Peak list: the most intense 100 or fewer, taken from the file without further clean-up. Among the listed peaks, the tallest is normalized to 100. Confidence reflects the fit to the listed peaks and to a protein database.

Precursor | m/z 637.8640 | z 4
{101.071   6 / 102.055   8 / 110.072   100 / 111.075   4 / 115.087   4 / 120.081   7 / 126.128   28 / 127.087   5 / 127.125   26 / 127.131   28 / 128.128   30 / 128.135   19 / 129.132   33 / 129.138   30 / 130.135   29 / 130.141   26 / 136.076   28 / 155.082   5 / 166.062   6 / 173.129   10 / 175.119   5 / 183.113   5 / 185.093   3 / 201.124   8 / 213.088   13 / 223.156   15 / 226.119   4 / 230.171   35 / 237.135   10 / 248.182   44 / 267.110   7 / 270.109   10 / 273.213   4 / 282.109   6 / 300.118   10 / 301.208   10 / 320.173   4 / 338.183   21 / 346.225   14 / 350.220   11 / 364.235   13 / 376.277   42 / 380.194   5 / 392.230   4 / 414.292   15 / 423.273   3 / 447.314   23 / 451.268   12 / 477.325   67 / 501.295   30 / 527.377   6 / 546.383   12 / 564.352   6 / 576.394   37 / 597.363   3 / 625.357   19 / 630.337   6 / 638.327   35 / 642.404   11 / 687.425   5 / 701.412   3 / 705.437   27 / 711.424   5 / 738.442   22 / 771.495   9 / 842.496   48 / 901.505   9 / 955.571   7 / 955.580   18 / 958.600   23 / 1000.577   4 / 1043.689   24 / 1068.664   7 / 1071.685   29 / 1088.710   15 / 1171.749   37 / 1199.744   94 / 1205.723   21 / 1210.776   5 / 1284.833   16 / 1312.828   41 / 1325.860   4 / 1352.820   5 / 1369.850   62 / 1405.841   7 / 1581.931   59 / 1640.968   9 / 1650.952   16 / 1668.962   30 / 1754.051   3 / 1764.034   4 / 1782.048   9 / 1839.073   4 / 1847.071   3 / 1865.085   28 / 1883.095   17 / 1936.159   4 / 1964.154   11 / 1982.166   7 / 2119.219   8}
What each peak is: y1 +K(tmt) = 376.277, y2 +A = 447.314, y3 +V = 546.383, y5 +PQ = 771.495, b3 +(tmt)-FTF = 625.357, b4 +L = 738.442, b5 +Y = 901.505, b6 +V = 1000.577, a3 = 597.363, imm Q = 101.071, imm H = 110.072, imm F = 120.081, imm Y = 136.076, intact tag = 230.171, tag reporter = 126.128, tag reporter = 127.125, tag reporter = 127.131, tag reporter = 128.128, tag reporter = 128.135, tag reporter = 129.132, tag reporter = 129.138, tag reporter = 130.135, tag reporter = 130.141, imm H iso1 = 111.075
Ranking:
- (tmt)-FTFLYVGDQLHLNPQVAK(tmt), 99%
Modified residues: a TMT 6/10/11-plex tag on the N-terminus and a TMT 6/10/11-plex tag on K18
Elemental formula: C115[13C]8H188N26[15N]2O30
Explained intensity: 32%
Bond coverage: 8 of 17
Source protein: Histone-lysine N-methyltransferase NSD2 (NSD2, O96028)
Species: Homo sapiens
Precursor neutral mass: 2547.427 Da

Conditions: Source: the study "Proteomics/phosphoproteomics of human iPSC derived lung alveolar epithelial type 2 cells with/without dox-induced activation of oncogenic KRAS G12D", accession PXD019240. The specimen is from Homo sapiens. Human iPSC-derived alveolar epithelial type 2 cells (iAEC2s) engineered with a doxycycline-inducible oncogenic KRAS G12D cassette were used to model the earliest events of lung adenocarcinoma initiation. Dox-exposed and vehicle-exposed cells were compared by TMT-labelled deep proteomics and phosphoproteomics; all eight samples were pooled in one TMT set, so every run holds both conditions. Sample details: strain: iPSC line with NKX2-1 GFP and SFTPC tdTomato reporters; material: iPSC-derived alveolar epithelial type 2 cells; genotype: doxycycline-inducible KRAS G12D in AAVS1; extract: whole proteome; tmt mix: doxycycline vs vehicle. The digest was prepared with trypsin. MS used: Q Exactive HF-X. The peak lists were processed by MaxQuant, which moves fragments of known charge to their 1+ m/z.